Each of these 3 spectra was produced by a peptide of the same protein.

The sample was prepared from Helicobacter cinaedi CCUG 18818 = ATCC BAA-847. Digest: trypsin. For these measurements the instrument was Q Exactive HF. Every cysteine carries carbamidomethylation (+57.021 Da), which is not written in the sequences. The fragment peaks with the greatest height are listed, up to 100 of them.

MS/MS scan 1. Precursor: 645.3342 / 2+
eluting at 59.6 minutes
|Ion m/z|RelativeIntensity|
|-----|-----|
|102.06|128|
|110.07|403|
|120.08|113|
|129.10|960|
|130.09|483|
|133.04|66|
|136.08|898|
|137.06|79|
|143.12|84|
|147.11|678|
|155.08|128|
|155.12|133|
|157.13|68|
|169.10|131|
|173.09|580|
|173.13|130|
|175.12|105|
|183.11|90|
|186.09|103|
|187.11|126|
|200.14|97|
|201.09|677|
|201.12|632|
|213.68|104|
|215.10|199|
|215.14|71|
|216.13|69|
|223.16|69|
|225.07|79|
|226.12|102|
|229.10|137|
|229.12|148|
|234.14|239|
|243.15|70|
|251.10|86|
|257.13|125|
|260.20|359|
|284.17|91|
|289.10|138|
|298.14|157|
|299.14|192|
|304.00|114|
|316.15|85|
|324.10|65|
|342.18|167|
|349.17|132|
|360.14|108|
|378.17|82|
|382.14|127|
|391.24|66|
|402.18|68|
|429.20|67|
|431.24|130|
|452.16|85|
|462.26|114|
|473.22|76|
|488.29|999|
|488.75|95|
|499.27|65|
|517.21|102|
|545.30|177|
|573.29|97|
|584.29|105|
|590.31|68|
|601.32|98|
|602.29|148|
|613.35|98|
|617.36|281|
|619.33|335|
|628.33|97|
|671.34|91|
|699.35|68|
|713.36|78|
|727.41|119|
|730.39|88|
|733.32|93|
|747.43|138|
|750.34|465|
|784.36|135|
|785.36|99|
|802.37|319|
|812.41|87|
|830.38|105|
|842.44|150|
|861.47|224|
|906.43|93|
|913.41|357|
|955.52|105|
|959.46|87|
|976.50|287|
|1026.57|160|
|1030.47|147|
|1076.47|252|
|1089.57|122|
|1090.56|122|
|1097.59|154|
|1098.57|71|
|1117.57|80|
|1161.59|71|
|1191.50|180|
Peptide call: AELDNKMPMIK
Estimated confidence: 0.99
Matched peaks: 102.06 -> Imm-E, 129.10 -> y1-H2O, 130.09 -> y1-NH3, 147.11 -> y1, 173.09 -> a2, 201.09 -> b2, 260.20 -> y2, 342.18 -> int PMI, 360.14 -> int MPM, 391.24 -> y3, 429.20 -> b4, 431.24 -> y7++, 473.22 -> int MPMI, 488.29 -> y4, 488.75 -> y8++, 545.30 -> y9++, 619.33 -> y5, 671.34 -> b6, 730.39 -> y6-NH3, 747.43 -> y6, 784.36 -> b7-H2O, 785.36 -> b7-NH3, 802.37 -> b7, 861.47 -> y7, 959.46 -> y8-NH3, 976.50 -> y8, 1030.47 -> b9, 1089.57 -> y9

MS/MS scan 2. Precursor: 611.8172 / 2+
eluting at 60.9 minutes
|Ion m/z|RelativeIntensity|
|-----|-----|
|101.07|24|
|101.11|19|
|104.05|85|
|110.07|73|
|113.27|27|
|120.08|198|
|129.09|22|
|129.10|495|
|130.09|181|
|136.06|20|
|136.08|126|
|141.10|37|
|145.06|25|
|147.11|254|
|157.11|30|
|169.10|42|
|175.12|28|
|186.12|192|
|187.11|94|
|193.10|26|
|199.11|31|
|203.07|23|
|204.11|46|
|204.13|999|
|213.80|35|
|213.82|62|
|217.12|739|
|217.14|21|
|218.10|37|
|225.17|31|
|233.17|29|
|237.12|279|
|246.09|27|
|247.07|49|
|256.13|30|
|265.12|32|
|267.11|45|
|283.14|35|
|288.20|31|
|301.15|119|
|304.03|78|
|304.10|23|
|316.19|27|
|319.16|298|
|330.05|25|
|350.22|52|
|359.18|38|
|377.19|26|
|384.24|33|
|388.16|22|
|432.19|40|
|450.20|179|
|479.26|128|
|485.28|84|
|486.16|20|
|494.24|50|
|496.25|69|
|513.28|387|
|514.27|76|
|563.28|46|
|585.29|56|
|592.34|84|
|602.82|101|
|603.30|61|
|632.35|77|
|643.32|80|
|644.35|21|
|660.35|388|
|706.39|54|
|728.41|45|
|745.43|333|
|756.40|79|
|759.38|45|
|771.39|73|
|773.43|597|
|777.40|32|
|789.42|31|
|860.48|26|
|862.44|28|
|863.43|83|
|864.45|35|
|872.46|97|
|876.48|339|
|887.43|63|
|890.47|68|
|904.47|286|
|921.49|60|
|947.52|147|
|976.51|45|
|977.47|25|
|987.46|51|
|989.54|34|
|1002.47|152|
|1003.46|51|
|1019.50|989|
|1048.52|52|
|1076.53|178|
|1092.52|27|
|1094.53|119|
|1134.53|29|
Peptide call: RINEFLMDGK
Estimated confidence: 0.99
Matched peaks: 101.11 -> Imm-K, 104.05 -> Imm-M, 120.08 -> Imm-F, 129.10 -> y1-H2O, 130.09 -> y1-NH3, 147.11 -> y1, 186.12 -> y2-H2O, 187.11 -> y2-NH3, 204.13 -> y2, 247.07 -> int MD, 301.15 -> y3-H2O, 304.10 -> int MDG, 319.16 -> y3, 384.24 -> b3, 432.19 -> y4-H2O, 450.20 -> y4, 485.28 -> a4, 496.25 -> b4-NH3, 513.28 -> b4, 563.28 -> y5, 602.82 -> parent-H2O++, 603.30 -> parent-NH3++, 632.35 -> a5, 643.32 -> b5-NH3, 660.35 -> b5, 745.43 -> a6, 756.40 -> b6-NH3, 773.43 -> b6, 876.48 -> a7, 904.47 -> b7, 1002.47 -> b8-NH3, 1019.50 -> b8, 1048.52 -> y9-H2O, 1076.53 -> b9

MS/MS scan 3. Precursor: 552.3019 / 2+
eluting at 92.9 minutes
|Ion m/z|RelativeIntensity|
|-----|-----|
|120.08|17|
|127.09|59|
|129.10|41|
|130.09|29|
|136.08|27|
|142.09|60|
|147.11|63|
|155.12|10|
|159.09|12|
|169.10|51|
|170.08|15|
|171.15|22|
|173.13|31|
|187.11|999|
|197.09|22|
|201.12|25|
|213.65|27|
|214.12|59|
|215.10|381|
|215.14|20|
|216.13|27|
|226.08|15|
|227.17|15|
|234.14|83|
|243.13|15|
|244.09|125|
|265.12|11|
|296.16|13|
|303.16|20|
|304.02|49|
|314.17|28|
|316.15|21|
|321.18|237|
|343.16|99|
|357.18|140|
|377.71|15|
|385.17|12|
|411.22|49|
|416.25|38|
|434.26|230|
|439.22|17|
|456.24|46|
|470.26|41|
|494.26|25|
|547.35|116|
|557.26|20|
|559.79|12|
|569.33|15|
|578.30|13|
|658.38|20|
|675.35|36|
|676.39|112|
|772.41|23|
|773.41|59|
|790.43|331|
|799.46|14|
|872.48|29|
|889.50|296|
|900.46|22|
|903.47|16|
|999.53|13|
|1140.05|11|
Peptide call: DVVNEILSSK
Estimated confidence: 0.99
Matched peaks: 129.10 -> y1-H2O, 130.09 -> y1-NH3, 147.11 -> y1, 173.13 -> int LS-CO, 187.11 -> a2, 197.09 -> b2-H2O, 201.12 -> int LS, 214.12 -> int VN, 215.10 -> b2, 215.14 -> int EI-CO, 216.13 -> y2-H2O, 226.08 -> int NE-H2O, 227.17 -> int IL, 234.14 -> y2, 243.13 -> int EI, 244.09 -> int NE, 296.16 -> b3-H2O, 303.16 -> y3-H2O, 314.17 -> b3, 321.18 -> y3, 343.16 -> int VNE, 357.18 -> int NEI, 416.25 -> y4-H2O, 434.26 -> y4, 456.24 -> int VNEI, 470.26 -> int NEIL, 547.35 -> y5, 557.26 -> b5, 658.38 -> y6-H2O, 676.39 -> y6, 773.41 -> y7-NH3, 790.43 -> y7, 872.48 -> y8-NH3, 889.50 -> y8

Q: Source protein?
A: Flagellar protein FliL (fliL, A0AAI8MMR6).

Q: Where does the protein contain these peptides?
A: AELDNKMPMIK (134-144), DVVNEILSSK (145-154), RINEFLMDGK (175-184).

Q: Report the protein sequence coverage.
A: They cover 31 of 196 residues (16%).